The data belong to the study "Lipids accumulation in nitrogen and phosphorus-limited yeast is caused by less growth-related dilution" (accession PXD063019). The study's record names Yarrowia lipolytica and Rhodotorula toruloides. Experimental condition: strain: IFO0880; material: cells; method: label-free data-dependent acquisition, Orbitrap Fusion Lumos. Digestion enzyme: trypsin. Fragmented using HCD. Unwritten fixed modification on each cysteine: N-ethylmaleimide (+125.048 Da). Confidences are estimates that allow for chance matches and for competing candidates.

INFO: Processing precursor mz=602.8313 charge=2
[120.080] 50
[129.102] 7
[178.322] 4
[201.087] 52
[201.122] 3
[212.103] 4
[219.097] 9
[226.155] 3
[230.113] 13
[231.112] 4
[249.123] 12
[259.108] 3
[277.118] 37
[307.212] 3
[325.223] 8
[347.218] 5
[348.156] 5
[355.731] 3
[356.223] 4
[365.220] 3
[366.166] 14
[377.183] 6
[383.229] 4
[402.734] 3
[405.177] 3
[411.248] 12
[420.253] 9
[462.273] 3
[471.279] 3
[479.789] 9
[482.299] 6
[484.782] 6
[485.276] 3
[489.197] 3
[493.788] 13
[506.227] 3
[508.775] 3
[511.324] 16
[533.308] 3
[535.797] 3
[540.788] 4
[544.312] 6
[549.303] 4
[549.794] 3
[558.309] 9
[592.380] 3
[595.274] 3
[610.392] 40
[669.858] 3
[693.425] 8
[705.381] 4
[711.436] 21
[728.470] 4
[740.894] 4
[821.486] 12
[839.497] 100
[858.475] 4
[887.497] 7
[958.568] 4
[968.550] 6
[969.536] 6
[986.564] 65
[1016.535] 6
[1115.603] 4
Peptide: KPVSVVTQFEA
Estimated confidence: 99%
Competing matches: none in contention
Molecular formula: C55H89N13O17; Theoretical neutral mass: 1203.6499 Da; Precursor error: -1.6 ppm; Explained intensity: 87%; Cleavages seen: 8 of 10; Cleavage: one end was not made by the enzyme; Order taken from the database: K1-P2, S4-V5
Fragment ions:
- b8, 839.497
- b9, 986.564
- y2-18, 201.087
- imm(F), 120.080
- b6, 610.392
- internal FE, 277.118
- b7, 711.436
- b5, 511.324
- y3, 366.166
- internal TQ, 230.113
- b9^2+, 493.788
- b8-18, 821.486
- internal FE-28, 249.123
- b8-18^2+, 411.248
- b8^2+, 420.253
- y2, 219.097
- b10^2+, 558.309
- b3, 325.223
- b7-18, 693.425
- internal PVSVV, 482.299
- b9-18, 968.550
- internal TQF, 377.183
- b9-18^2+, 484.782
- b9-17, 969.536
- y3-18, 348.156
- b7-18^2+, 347.218
- a9, 958.568
- internal PVSV, 383.229
- b10, 1115.603
- internal TQ-18, 212.103
- b10-18^2+, 549.303
- b7^2+, 356.223
- internal TQFE, 506.227
- internal FE-18, 259.108
- b9-17^2+, 485.276
- internal VT, 201.122
- y5, 595.274
- b10-17^2+, 549.794
- b3-18, 307.212
- b2, 226.155
- b6-18, 592.380
- internal QFE, 405.177